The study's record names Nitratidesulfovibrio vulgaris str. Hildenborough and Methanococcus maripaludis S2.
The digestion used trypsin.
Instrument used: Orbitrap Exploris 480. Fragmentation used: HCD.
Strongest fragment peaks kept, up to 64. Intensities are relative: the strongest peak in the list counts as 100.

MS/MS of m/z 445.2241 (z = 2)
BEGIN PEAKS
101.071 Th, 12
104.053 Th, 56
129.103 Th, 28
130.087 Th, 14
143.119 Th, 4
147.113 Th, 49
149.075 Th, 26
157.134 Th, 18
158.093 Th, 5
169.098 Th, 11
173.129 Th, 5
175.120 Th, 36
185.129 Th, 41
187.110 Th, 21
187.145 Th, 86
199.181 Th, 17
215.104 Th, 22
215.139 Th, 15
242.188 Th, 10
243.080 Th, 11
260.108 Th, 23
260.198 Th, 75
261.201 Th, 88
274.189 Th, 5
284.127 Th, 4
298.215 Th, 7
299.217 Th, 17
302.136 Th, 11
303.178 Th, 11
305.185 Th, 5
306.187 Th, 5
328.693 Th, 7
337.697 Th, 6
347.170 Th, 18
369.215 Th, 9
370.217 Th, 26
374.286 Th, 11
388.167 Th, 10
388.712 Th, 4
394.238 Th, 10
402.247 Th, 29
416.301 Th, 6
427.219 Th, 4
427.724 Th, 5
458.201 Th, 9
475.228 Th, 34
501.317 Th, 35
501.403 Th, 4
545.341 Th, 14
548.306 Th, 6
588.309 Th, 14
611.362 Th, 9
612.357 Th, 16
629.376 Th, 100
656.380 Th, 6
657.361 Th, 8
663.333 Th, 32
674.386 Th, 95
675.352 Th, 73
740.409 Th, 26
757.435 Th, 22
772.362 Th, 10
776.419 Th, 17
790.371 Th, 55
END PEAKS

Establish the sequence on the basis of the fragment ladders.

Given a precursor m/z of 445.2241 and a charge of 2+, the neutral mass equals 888.434 Da.

Take water plus a proton (19.018) as the start and read the y series from the C-terminus:
y1 175.120: +156.102 = R
y3 347.170: +172.050 = a gap (could be D + G, in either order)
y4 475.228: +128.058 = Q
y5 588.309: +113.081 = L/I
y6 675.352: +87.043 = S
y7 790.371: +115.019 = D
Last y -> MH+ (whole peptide): 99.07 = V

Starting from a proton (1.007), the b series reads from the N-terminus:
b2 215.104: +214.097 = a gap (could be D + V, in either order)
b3 302.136: +87.032 = S

Together the steps give VDSLQ{172.050}R, with each open stretch written as its mass. Each L may be isoleucine.

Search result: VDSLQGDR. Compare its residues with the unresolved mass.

The gap of 172.050 is GD, calculated 172.048.
The peptide's calculated mass is 888.430 Da.

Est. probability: 0.99
Peak labels:
- imm(Q), 101.071
- y1-NH3+, 158.093
- y1+, 175.120
- a2+, 187.110
- b2+, 215.104
- b3-H2O+, 284.127
- b3+, 302.136
- y3+, 347.170
- y4-NH3+, 458.201
- y4+, 475.228
- y5+, 588.309
- y6+, 675.352
- y7-H2O+, 772.362
- y7+, 790.371